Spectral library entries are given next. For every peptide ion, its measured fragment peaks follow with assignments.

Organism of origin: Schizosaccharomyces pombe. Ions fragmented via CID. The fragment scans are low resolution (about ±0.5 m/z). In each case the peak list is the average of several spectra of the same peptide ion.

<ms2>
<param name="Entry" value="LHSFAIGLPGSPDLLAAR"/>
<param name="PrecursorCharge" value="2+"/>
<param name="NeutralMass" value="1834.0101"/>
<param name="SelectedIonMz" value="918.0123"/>
<mz>538.4 543.3 544.4 556.2 641.3 651.4 669.4 670.5 698.3 708.3 726.5 727.4 755.4 756.3 786.9 793.6 794.8 804.5 811.6 812.4 821.3 822.6 839.4 840.5 842.6 843.6 849.5 861.2 865.4 866.5 867.4 870.9 871.7 873.0 877.5 883.1 885.7 887.1 975.3 978.4 990.2 996.5 997.6 998.6 1013.7 1071.6 1077.2 1080.8 1081.5 1109.6 1110.7 1137.5 1166.6 1167.6 1279.7 1280.7 1292.5 1350.7 1351.6 1497.6 1498.9 1518.9 1584.9 1586.0</mz>
<int>19 38 18 55 24 44 132 27 20 30 79 33 55 19 24 21 19 19 53 26 144 52 635 172 26 28 19 19 51 21 19 34 21 25 25 45 31 27 22 28 22 999 347 55 18 18 17 43 26 79 40 31 340 125 84 38 24 31 21 45 23 23 53 37</int>
<ann>"" "y5" "y5 iso1" "b5" "" "b6-H2O" "b6" "b6 iso1" "" "b7-H2O" "b7" "b7 iso1" "y7" "y7 iso1" "" "" "" "" "" "" "b8-H2O" "" "b8" "b8 iso1" "" "" "" "" "" "" "" "" "" "" "" "" "" "" "" "y10-H2O" "" "y10" "y10 iso1" "" "" "" "" "" "" "y11" "y11 iso1" "" "y12" "y12 iso1" "y13" "y13 iso1" "b13" "y14" "y14 iso1" "" "" "b15" "y16" "y16 iso1"</ann>
</ms2>
Chance of being right: 0.99

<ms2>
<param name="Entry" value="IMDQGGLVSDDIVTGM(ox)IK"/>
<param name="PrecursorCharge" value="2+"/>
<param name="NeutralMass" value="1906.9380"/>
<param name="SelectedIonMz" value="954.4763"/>
<mz>438.2 464.4 471.4 501.4 565.3 584.4 600.5 602.4 656.2 664.6 665.3 683.4 697.3 713.5 715.3 731.5 756.9 766.5 767.7 777.5 778.6 784.5 796.5 797.6 813.5 814.5 827.6 828.5 832.4 835.7 849.6 876.6 880.6 882.5 892.7 898.8 901.7 910.1 913.5 914.4 918.6 919.6 922.7 1004.3 1007.5 1008.6 1016.6 1030.5 1094.6 1095.5 1096.3 1129.7 1131.3 1177.6 1179.0 1193.6 1194.5 1244.3 1306.6 1343.7 1363.6 1420.7 1421.7 1762.7</mz>
<int>74 62 51 49 106 52 52 44 43 104 65 54 80 48 72 46 48 71 64 83 52 68 71 61 56 140 74 42 99 81 62 47 57 45 154 60 71 66 49 66 82 47 123 59 174 85 55 125 999 261 57 68 63 357 45 543 178 61 84 78 120 110 106 51</int>
<ann>"" "y4" "" "" "y5" "b6-H2O" "" "b6" "" "" "" "" "b7-H2O" "" "b7" "" "" "" "" "y7" "y7 iso1" "" "b8-H2O" "" "" "b8" "" "" "y16^2+" "" "" "" "" "" "y8" "" "" "" "" "" "" "" "" "" "y9" "y9 iso1" "b10" "" "y10" "y10 iso1" "" "" "" "" "" "y11" "y11 iso1" "" "y12" "b13" "y13" "y14" "y14 iso1" ""</ann>
</ms2>
Chance of being right: 0.99